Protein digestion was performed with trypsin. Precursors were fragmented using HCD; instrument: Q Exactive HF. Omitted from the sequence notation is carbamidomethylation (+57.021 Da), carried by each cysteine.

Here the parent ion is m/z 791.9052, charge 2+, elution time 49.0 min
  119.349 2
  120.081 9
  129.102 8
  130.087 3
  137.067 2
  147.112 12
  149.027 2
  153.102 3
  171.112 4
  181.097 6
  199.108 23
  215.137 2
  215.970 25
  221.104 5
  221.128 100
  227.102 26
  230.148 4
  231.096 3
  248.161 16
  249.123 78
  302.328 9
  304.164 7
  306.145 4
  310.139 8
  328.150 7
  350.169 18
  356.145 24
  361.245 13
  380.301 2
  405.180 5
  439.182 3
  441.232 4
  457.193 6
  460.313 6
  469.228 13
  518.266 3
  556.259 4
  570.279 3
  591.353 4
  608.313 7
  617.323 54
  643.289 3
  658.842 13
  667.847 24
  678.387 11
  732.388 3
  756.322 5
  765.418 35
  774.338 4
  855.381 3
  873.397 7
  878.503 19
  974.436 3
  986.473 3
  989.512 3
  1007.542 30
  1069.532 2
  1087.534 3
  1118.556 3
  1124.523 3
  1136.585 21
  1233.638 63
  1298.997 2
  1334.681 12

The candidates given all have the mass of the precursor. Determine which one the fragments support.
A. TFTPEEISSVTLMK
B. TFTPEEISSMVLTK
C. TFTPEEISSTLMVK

B
Series b and y, matched ions: 13 for A, 16 for B and 13 for C.

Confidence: 99%
Assignments:
m/z 221.128: a2
m/z 249.123: b2
m/z 1233.638: y11
m/z 617.323: y11^2+
m/z 765.418: y7
m/z 1007.542: y9
m/z 227.102: int(PE)
m/z 356.145: int(PEE)
m/z 667.847: y12^2+
m/z 199.108: int(TP)
m/z 1136.585: y10
m/z 878.503: y8
m/z 350.169: b3
m/z 248.161: y2
m/z 361.245: y3
m/z 469.228: int(PEEI)
m/z 658.842: y12-H2O^2+
m/z 1334.681: y12
m/z 147.112: y1
m/z 678.387: y6
m/z 120.081: F immonium
m/z 310.139: int(TPE-H2O)
m/z 129.102: y1-H2O
m/z 608.313: y11-H2O^2+
m/z 328.150: int(TPE)
m/z 457.193: int(TPEE)
m/z 460.313: y4
m/z 181.097: int(TP-H2O)
m/z 405.180: int(SSMV)
m/z 591.353: y5
m/z 556.259: int(PEEIS)
m/z 230.148: y2-H2O
m/z 171.112: int(TP-CO)
m/z 130.087: y1-NH3
m/z 643.289: int(PEEISS)
m/z 215.137: int(LT)